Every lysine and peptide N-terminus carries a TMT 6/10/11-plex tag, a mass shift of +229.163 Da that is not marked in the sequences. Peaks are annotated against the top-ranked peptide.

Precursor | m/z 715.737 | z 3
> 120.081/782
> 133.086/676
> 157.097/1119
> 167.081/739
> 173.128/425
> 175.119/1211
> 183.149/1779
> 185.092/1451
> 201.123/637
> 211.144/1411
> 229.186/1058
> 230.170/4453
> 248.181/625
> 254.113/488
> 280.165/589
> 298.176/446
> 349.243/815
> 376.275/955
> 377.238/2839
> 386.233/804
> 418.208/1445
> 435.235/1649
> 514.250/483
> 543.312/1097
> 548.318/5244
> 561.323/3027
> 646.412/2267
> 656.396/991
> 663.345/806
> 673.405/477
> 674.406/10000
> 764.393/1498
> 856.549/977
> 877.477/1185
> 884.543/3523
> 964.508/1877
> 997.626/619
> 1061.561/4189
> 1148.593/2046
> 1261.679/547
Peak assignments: imm F at 120.081, int. PS-CO at 157.097, int. PS-H2O at 167.081, int. SL-CO at 173.128, y1 at 175.119, int. LP-CO at 183.149, int. PS at 185.092, int. SL at 201.123, int. LP at 211.144, tag ion at 230.170, int. PSL-H2O at 280.165, int. PSL at 298.176, a1 at 349.243, b1 at 377.238, y3-NH3 at 418.208, y3 at 435.235, int. PSLTD at 514.250, b3-H2O at 543.312, y4 at 548.318, b3 at 561.323, a4 at 646.412, b4-H2O at 656.396, y5 at 663.345, b4 at 674.406, y6 at 764.393, a6 at 856.549, y7 at 877.477, b6 at 884.543, y8 at 964.508, b7 at 997.626, y9 at 1061.561, y10 at 1148.593, y11 at 1261.679
ID: FPSLPLLSPSLTDLPYR
Assignment confidence: 0.99
Other contenders: none
Protein: Glycogen debranching enzyme (AGL, A8BQB4); Protein positions: 1054-1070

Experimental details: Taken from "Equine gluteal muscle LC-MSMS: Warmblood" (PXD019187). The sample is from Equus caballus. The study asks which molecular changes drive myofibrillar myopathy (MFM) in Warmblood horses. Gluteus medius biopsies from 5 MFM and 4 control Warmblood horses were profiled by TMT10 quantitative proteomics alongside a separate mRNA-seq dataset. Recorded for this sample: strain: Warmblood; material: gluteus medius muscle; mixed groups: myofibrillar myopathy and control horses in one TMT10 set; extract: RIPA buffer protein extract, tryptic peptides. The digesting enzyme was trypsin. Acquisition instrument: Q Exactive HF.